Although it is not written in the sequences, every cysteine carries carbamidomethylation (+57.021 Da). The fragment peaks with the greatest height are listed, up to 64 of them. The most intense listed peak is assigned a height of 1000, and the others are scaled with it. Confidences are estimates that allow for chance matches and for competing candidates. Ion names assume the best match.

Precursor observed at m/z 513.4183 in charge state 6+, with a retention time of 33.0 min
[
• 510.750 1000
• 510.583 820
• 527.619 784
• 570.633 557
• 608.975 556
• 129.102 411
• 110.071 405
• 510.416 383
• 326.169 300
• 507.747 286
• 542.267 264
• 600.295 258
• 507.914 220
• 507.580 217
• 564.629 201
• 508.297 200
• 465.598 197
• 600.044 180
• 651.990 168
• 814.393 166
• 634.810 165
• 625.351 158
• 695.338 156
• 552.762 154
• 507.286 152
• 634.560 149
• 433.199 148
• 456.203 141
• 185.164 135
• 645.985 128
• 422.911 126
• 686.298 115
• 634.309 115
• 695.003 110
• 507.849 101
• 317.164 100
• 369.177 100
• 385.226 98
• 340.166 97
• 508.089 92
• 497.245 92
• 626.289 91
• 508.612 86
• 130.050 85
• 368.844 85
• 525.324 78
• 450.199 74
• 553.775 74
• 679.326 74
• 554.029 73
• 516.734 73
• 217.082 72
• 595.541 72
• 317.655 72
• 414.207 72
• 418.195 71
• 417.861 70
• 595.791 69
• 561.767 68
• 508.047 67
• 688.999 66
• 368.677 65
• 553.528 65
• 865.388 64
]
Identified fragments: 525.32 y4 | 385.23 y6++ +PF | 507.29 y8++ +PF | 422.91 y10+++ +PR | 465.60 y11+++ +Q | 508.61 y12+++ +E | 527.62 y13+++ +G | 570.63 y14+++ +E | 608.98 y15+++ +D | 651.99 y16+++ +E | 695.00 y17+++ +E | 414.21 b3 +ERQ | 542.27 b4 +Q | 679.33 b5 +H | 340.17 b5++ | 368.68 b6++ +G | 865.39 b7 +E | 433.20 b7++ | 497.25 b8++ +K | 561.77 b9++ +E | 626.29 b10++ +E | 417.86 b10+++ | 456.20 b11+++ +D | 508.30 y4-NH3 | 625.35 y10-NH3++ | 552.76 b9-H2O++ | 510.42 p-H2O^6 | 510.58 p-NH3^6 | 110.07 immonium H | 418.20 b10+++ isotope | 510.75 p-NH3^6 isotope | 695.34 y17+++ isotope
Potential peptides:
- ERQQHGEKEEDEGEQPRPFPFPRPR | 99%
PTMs: none; Chemical formula: C132H199N43O43; Error: -1.5 ppm; Explained intensity: 63%; Order not shown by the fragments: E1-Q3, P16-R17, P18-F19, P20-F21, P22-R25

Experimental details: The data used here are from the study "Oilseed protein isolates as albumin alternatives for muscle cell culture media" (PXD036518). Sample details: organism: Glycine max; material: soybean protein isolate; extract: alkaline extraction, acid precipitation, soluble at pH 7.2, ultrafiltration 3 kDa. Digestion: trypsin. Instrument: Orbitrap Exploris 480; fragmentation: HCD.